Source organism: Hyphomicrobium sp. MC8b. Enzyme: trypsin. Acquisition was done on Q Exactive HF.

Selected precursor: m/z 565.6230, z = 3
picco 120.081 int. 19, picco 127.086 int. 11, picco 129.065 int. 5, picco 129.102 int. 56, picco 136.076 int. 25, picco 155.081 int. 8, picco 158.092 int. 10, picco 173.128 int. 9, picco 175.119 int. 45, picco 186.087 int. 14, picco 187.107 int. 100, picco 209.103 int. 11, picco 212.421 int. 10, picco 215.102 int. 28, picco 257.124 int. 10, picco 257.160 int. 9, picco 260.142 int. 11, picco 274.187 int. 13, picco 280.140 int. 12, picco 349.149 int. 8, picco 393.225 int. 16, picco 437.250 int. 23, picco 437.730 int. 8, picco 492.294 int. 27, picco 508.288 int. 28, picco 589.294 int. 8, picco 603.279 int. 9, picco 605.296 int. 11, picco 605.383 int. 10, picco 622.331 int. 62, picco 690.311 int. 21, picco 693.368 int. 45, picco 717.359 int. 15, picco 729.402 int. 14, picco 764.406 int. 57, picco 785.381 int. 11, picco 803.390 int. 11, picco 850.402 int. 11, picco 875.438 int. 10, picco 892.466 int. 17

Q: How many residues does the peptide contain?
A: Residues: 15.

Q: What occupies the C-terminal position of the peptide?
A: Arginine (R).

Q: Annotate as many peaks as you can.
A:
mz,ion
175.119,y1
274.187,y2
437.250,y3
508.288,y4
622.331,y5
693.368,y6
764.406,y7
892.466,y8
215.102,b2
603.279,b5
690.311,b6
803.390,b7
158.092,y1-NH3
257.160,y2-NH3
875.438,y8-NH3
785.381,b7-H2O
187.107,a2
186.087,internal-AN
257.124,internal-AAN
260.142,internal-MK
349.149,internal-NAY
136.076,imm. Y

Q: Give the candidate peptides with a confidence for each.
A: DVMKESIQAANAYVR
Est. probability: 0.99
Could also be: none

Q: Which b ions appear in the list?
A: b2, b5, b6 and b7.

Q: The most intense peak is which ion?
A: The identity of the m/z 187.107 peak is a2: the first 2 residues (DV), charge 1+, minus CO.

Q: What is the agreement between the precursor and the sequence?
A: Using the theoretical m/z of 565.6225, one obtains an error of +0.8 ppm.

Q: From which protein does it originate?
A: Lon protease (lon, A0A1I7NGD9, Hyphomicrobium facile), residues 636 to 650; number of other genes with the same peptide: 1.